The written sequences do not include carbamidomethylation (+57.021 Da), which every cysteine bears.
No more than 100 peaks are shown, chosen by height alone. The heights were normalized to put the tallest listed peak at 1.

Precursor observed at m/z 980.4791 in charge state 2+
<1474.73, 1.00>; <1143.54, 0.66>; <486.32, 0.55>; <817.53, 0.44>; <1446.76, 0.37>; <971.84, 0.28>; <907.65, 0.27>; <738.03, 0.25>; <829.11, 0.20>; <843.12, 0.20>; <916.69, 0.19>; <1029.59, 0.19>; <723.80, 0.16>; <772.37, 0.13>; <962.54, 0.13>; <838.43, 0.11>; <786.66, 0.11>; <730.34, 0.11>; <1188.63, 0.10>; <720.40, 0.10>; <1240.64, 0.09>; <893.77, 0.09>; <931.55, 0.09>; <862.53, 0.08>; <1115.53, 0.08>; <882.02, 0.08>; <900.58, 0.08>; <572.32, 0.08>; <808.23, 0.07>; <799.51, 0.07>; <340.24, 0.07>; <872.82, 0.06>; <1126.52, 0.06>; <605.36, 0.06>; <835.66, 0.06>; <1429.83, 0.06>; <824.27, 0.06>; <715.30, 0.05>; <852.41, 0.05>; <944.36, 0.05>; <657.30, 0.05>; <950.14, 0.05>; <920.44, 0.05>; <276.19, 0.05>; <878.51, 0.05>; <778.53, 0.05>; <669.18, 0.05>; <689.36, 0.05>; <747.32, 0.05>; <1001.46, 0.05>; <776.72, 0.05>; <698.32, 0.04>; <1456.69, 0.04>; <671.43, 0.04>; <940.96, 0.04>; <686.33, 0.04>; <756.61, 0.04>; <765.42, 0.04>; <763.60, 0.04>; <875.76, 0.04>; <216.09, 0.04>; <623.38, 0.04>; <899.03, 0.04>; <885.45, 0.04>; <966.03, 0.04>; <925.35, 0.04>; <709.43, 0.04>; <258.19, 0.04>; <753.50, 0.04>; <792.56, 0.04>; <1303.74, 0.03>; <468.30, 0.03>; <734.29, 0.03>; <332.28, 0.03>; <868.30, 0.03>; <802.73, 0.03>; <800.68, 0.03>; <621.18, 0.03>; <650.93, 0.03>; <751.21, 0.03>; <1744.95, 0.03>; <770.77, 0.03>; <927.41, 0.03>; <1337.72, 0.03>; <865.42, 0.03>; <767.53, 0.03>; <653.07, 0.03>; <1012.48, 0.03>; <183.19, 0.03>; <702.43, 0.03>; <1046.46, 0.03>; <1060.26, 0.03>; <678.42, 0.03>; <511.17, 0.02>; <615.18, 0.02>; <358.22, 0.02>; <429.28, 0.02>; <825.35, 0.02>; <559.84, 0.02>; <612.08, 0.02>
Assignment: SQLGDRDGAENPPHPIEK - 0.99
PTMs: none | Intensity explained: 60% | Cleavages seen: 13 of 17 | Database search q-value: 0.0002 | Measured neutral mass: 1958.944 Da | Residues whose order the peaks leave open: S1-Q2, L3-D5, G8-A9
Annotated peaks: 216.09 b2+; 258.19 y2-H2O+; 276.19 y2+; 358.22 a4+; 468.30 y4-H2O+; 486.32 y4+; 605.36 y5-H2O+; 623.38 y5+; 657.30 b6+; 702.43 y6-H2O+; 720.40 y6+; 730.34 y13++; 738.03 b14++; 772.37 b7+; 786.66 b15++; 799.51 y7-H2O+; 800.68 y7-H2O+ isotope; 817.53 y7+; 843.12 b16++; 900.58 b9+; 907.65 b17++; 931.55 y8+; 971.84 prec-H2O++; 1001.46 a10+; 1012.48 b10-NH3+; 1029.59 b10+; 1115.53 a11+; 1126.52 b11-NH3+; 1143.54 b11+; 1188.63 y11+; 1240.64 b12+; 1303.74 y12+; 1337.72 b13+; 1456.69 b14-H2O+; 1474.73 b14+; 1744.95 y16+

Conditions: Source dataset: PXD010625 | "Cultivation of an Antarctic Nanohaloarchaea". Sample conditions: run type: fraction series; organism: Candidatus Nanohaloarchaeum antarcticus with Halorubrum lacusprofundi (enrichment co-culture); material: cells (whole cell protein extract); extract: SDS-PAGE gel slice, in-gel trypsin digest; fraction: gel slice 95-175 kDa. Protease: trypsin. Which instrument? Orbitrap Fusion Lumos. The fragment scans are low resolution (about ±0.5 m/z).